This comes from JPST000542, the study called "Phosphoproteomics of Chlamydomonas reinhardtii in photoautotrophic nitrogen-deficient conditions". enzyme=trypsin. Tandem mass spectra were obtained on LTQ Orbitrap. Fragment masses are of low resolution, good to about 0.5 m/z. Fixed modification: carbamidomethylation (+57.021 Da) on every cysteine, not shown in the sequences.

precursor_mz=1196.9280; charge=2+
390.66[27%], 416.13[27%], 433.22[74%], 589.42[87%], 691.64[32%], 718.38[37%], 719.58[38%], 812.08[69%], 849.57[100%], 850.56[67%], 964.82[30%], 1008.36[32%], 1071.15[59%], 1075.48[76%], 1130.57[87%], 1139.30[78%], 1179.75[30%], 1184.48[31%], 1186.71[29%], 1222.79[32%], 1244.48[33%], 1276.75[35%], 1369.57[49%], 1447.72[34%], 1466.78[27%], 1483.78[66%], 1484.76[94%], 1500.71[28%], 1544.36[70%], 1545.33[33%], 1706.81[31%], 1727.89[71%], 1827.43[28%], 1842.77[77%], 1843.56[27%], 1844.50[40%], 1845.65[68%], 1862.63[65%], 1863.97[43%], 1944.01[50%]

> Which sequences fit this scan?
GPGGS(+79.97)DDEDNFEEDMEGVSNGR
Confidence: near certain, 99%
Other contenders: -

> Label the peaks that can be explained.
416.13  y4-NH3
433.22  y4
589.42  y6
718.38  y7
849.57  y8
850.56  y8 iso1
1071.15  y20-H3PO4++
1222.79  y11
1369.57  y12
1466.78  y13-NH3
1483.78  y13
1544.36  b14
1545.33  b14 iso1
1727.89  y15
1842.77  y16
1862.63  b18-H3PO4

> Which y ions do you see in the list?
y4, y6, y7, y8, y11, y12, y13, y15 and y16.

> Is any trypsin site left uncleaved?
Zero missed sites.